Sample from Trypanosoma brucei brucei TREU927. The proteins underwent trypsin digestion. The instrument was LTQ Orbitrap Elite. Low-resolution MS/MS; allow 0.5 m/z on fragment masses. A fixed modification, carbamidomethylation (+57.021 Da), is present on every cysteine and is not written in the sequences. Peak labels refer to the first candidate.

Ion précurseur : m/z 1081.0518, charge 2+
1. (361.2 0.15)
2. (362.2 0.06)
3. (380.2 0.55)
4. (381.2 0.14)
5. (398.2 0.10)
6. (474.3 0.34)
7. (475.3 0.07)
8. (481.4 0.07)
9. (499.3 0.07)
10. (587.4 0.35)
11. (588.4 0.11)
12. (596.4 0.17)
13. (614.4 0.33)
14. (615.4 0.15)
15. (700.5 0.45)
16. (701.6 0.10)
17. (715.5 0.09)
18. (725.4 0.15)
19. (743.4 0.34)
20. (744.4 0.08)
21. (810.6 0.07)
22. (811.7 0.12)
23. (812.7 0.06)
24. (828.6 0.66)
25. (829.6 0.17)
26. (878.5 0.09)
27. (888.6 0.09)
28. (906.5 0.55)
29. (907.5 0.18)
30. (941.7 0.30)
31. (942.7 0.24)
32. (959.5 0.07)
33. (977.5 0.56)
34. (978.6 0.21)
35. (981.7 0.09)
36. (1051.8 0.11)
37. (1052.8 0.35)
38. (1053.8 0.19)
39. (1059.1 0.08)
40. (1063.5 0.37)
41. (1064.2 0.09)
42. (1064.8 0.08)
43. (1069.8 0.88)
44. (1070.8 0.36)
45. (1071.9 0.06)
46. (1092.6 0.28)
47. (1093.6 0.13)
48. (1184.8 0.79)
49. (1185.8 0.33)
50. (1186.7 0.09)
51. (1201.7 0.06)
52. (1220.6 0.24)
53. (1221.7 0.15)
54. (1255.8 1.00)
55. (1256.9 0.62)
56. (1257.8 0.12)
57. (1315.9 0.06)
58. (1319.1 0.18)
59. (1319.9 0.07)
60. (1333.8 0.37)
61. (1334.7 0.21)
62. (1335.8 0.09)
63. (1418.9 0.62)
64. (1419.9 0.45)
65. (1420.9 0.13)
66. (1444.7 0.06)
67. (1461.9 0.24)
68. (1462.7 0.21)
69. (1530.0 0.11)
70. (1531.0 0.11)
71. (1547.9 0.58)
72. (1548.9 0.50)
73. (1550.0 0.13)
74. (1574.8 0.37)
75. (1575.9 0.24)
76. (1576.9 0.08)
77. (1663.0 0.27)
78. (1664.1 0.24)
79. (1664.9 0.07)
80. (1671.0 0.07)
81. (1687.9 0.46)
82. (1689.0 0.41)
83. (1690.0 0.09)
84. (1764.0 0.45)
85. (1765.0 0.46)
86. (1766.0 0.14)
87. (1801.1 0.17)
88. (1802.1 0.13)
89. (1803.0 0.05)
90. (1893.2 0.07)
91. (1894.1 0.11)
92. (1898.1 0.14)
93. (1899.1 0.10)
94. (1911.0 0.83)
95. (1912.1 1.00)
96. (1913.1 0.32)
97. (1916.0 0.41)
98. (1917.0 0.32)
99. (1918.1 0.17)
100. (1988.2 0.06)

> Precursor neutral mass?
(m/z − 1.00728) × 2 = 2160.089 Da.

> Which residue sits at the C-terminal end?
R (arginine).

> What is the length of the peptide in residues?
18 residues in total.

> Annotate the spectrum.
- y3, 361.2
- y4, 474.3
- y5, 587.4
- y6, 700.5
- y7, 828.6
- y8, 941.7
- y9, 1069.8
- y10, 1184.8
- y11, 1255.8
- y12, 1418.9
- y13, 1547.9
- y14, 1663.0
- y15, 1764.0
- y16, 1911.0
- b3, 398.2
- b4, 499.3
- b5, 614.4
- b6, 743.4
- b7, 906.5
- b8, 977.5
- b9, 1092.6
- b10, 1220.6
- b11, 1333.8
- b12, 1461.9
- b13, 1574.8
- b14, 1687.9
- b15, 1801.1
- b16, 1916.0
- y7-H2O, 810.6
- y13-H2O, 1530.0
- y16-H2O, 1893.2
- b4-H2O, 481.4
- b5-H2O, 596.4
- b6-H2O, 725.4
- b7-H2O, 888.6
- b8-H2O, 959.5
- b12-NH3, 1444.7
- b14-NH3, 1671.0
- a6, 715.5
- a7, 878.5
- y4 iso1, 475.3
- y5 iso1, 588.4
- b5 iso1, 615.4
- y6 iso1, 701.6
- b6 iso1, 744.4
- y7 iso1, 829.6
- b7 iso1, 907.5
- b8 iso1, 978.6
- y9 iso1, 1070.8
- b9 iso1, 1093.6
- y10 iso1, 1185.8
- b10 iso1, 1221.7
- y11 iso1, 1256.9
- b11 iso1, 1334.7
- y12 iso1, 1419.9
- b12 iso1, 1462.7
- y13 iso1, 1548.9
- b13 iso1, 1575.9
- y14 iso1, 1664.1
- b14 iso1, 1689.0
- y15 iso1, 1765.0
- b15 iso1, 1802.1
- y16 iso1, 1912.1
- b16 iso1, 1917.0

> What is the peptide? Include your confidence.
1) HLFTDEYADQLQLILDAR (confidence 0.99)

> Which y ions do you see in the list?
y3, y4, y5, y6, y7, y8, y9, y10, y11, y12, y13, y14, y15 and y16.

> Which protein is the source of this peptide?
Uncharacterized protein (Tb11.47.0024, Q387C7), residues 517 to 534.